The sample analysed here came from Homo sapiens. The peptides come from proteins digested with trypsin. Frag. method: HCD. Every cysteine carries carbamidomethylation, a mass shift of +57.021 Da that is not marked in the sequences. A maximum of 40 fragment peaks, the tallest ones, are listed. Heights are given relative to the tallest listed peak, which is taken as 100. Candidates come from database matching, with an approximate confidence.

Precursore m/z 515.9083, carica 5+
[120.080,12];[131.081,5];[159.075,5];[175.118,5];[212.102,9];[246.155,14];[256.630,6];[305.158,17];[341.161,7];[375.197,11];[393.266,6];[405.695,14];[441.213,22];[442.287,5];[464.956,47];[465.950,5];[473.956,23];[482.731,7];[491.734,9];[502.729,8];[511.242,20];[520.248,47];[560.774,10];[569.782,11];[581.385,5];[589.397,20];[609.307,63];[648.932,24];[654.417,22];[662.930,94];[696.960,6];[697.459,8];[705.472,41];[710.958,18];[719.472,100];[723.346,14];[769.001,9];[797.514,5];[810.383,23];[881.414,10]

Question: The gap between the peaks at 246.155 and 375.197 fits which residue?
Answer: For a gap of 129.042, the match is glutamate (E), with residue mass 129.043.

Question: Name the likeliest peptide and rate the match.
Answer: KVRGLQLRLLFLVGTASNPHEAR
Confidence: fairly high

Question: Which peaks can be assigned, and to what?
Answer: 120.080 (imm F), 131.081 (int GT-CO), 159.075 (int GT), 175.118 (y1), 212.102 (int NP), 246.155 (y2), 256.630 (y4²⁺), 305.158 (y5²⁺), 375.197 (y3), 393.266 (b10³⁺), 405.695 (y7²⁺), 441.213 (y8²⁺), 442.287 (b11³⁺), 482.731 (y9-H2O²⁺), 491.734 (y9²⁺), 511.242 (y10-H2O²⁺), 520.248 (y10²⁺), 560.774 (y11-H2O²⁺), 569.782 (y11²⁺), 589.397 (b10²⁺), 609.307 (y5), 654.417 (b11-NH3²⁺), 662.930 (b11²⁺), 710.958 (b12-NH3²⁺), 719.472 (b12²⁺), 723.346 (y6), 769.001 (b13²⁺), 797.514 (b14²⁺), 810.383 (y7), 881.414 (y8)

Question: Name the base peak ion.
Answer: The m/z 719.472 peak is b12²⁺, meaning the first 12 residues (KVRGLQLRLLFL), charge 2+.

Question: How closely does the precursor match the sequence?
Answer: We calculate m/z 515.9047, so the error is +7.0 ppm.